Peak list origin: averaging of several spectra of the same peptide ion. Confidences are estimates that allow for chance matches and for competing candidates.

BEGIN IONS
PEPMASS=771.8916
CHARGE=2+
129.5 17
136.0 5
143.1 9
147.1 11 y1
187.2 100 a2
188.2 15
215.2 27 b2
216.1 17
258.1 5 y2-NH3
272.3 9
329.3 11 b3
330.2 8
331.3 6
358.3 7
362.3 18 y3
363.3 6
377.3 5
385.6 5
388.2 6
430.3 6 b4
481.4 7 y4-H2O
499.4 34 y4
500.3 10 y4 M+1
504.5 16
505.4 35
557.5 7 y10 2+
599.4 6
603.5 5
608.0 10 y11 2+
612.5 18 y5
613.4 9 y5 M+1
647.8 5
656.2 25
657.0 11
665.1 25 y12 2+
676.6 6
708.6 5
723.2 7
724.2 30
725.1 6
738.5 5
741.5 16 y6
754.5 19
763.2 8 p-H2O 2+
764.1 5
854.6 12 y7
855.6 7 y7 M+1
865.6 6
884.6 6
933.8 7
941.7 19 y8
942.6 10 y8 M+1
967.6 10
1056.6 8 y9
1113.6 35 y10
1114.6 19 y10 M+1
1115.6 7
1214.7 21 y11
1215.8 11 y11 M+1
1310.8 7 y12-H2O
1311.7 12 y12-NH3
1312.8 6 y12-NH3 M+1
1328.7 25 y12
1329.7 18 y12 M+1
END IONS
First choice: TINTGDSLEIHSQK - 99%
Formula: C64H107N19O25; Calculated mass: 1541.7686 Da

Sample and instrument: The analysed material came from Zea mays. The peptide ions were fragmented by HCD. Low-resolution MS/MS; allow 0.5 m/z on fragment masses.